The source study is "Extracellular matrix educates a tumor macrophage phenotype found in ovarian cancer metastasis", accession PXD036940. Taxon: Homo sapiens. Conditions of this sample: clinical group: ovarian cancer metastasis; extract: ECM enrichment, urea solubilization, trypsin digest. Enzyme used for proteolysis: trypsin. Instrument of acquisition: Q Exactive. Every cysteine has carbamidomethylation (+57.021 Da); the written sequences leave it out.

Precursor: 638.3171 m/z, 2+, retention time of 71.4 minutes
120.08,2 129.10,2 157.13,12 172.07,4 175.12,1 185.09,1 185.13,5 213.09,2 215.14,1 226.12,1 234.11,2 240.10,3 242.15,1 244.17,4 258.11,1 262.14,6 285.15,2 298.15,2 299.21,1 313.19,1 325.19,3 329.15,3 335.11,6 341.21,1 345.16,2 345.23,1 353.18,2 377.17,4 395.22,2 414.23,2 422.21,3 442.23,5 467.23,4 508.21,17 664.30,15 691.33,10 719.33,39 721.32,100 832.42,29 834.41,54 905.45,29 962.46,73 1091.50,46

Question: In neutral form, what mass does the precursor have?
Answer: 1274.620 Da, where the mass equals 2 times (m/z − 1.00728).

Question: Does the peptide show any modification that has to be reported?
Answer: No.

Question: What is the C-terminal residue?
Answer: Lysine, K.

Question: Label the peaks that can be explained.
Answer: 262.14 y2, 377.17 y3, 508.21 y4, 664.30 y6, 721.32 y7, 834.41 y8, 905.45 y9, 962.46 y10, 1091.50 y11, 185.13 b2, 442.23 b5, 129.10 y1-H2O, 353.18 b4-H2O, 157.13 a2, 414.23 a5, 240.10 int(EGA-H2O), 242.15 int(GAL), 258.11 int(EGA), 345.16 int(GGVM)

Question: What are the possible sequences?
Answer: ALEGALGGVMDDK
P(correct): 99%

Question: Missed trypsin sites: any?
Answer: No, none.

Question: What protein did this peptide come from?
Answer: Dysferlin (DYSF, O75923), residues 1111 to 1123.